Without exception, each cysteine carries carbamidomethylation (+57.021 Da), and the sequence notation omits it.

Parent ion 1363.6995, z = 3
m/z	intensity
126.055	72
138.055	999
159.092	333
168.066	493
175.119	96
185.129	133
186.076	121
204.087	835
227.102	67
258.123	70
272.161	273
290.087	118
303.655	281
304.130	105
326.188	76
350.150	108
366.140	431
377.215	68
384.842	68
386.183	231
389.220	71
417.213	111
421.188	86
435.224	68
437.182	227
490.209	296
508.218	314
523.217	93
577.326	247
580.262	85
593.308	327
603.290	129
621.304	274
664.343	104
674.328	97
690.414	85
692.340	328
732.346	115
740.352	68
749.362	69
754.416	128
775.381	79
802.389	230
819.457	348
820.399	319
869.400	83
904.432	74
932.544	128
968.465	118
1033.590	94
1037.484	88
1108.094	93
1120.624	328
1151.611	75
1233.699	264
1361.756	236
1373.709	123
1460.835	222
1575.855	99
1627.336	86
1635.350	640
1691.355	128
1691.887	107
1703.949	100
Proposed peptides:
1. LASYWAQPQDALSQEVSPEVWKDVQLSTIELSITTR	confident
Intensity explained: 56% | Bonds covered: 21 of 35 | Precursor neutral mass: 4088.077 Da | Order not shown by the fragments: L1-A2, P8-V16, P18-W21, S32-I33
Identified fragments: 1635.350 -> y29^2 | 819.457 -> y7 | 159.092 -> imm W | 1120.624 -> y10 | 692.340 -> b6 | 593.308 -> a5 | 820.399 -> b7 | 508.218 -> int ASYW | 621.304 -> b5 | 272.161 -> b3 | 1233.699 -> y11 | 577.326 -> y5 | 1361.756 -> y12 | 386.183 -> int WAQ | 802.389 -> b7-H2O | 437.182 -> int SYW | 1460.835 -> y13 | 185.129 -> b2 | 603.290 -> b5-H2O | 932.544 -> y8 | 417.213 -> b4-H2O | 350.150 -> int YW | 664.343 -> a6 | 1703.949 -> y15 | 1575.855 -> y14 | 674.328 -> b6-H2O | 175.119 -> y1 | 1033.590 -> y9 | 1108.094 -> y19^2 | 421.188 -> int YWA | 690.414 -> y6 | 1151.611 -> y20^2 | 258.123 -> int WA | 435.224 -> b4 | 377.215 -> y3 | 227.102 -> int PE

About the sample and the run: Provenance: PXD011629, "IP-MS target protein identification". The sample: material: SDS-PAGE gel band of immunoprecipitate; treatment: immunoprecipitation with monoclonal antibody; extract: antibody pull-down, in-gel digest. Proteolysis: trypsin. Fragmentation type: HCD.